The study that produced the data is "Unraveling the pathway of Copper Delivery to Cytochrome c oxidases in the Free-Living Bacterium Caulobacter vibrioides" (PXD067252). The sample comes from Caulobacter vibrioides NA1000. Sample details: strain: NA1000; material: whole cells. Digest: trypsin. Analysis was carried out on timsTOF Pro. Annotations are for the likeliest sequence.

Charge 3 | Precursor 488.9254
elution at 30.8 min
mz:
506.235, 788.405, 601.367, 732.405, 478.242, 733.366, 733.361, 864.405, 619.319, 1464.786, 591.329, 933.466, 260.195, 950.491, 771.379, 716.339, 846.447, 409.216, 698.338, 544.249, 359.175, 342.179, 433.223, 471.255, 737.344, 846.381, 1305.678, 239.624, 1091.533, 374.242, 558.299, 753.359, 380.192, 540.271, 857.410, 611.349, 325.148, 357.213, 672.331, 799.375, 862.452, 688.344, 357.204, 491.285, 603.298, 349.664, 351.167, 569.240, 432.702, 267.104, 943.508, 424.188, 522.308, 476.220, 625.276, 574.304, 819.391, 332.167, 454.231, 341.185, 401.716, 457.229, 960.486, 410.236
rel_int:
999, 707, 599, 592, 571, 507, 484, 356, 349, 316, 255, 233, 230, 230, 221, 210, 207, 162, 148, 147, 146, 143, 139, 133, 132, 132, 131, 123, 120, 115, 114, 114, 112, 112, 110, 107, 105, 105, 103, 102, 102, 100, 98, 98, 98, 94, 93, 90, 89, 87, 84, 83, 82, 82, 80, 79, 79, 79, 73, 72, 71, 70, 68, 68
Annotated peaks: y_2 (260.20) | y_3 (374.24) | y_5 (601.37) | y_6 (732.41) | y_7 (846.45) | y_10^3 (409.22) | b_4 (506.24) | b_5 (619.32) | b_6 (733.36) | b_7 (864.41) | b_7^2 (432.70) | b_9 (1091.53) | b_10^2 (603.30) | y_3-NH3 (357.21) | y_4-NH3 (471.26) | b_3-H2O (351.17) | b_6-NH3 (716.34) | b_7-H2O (846.38) | b_7-NH3^2 (424.19) | a_3 (341.19) | a_4 (478.24) | internal LNN (342.18) | internal LNM (359.18) | internal EHL (380.19)
Call: [Gln->pyro-Glu]-QKEHLNMLNNLK, probability 99%
Monoisotopic mass: 1463.7555 Da | Explained intensity: 52% | Cleavages seen: 7 of 11 | Protein match: Sec translocon accessory complex subunit YajC (CCNA_02071, A0A0H3CB17) | Species: Caulobacter vibrioides | Observed mass: 1463.754 Da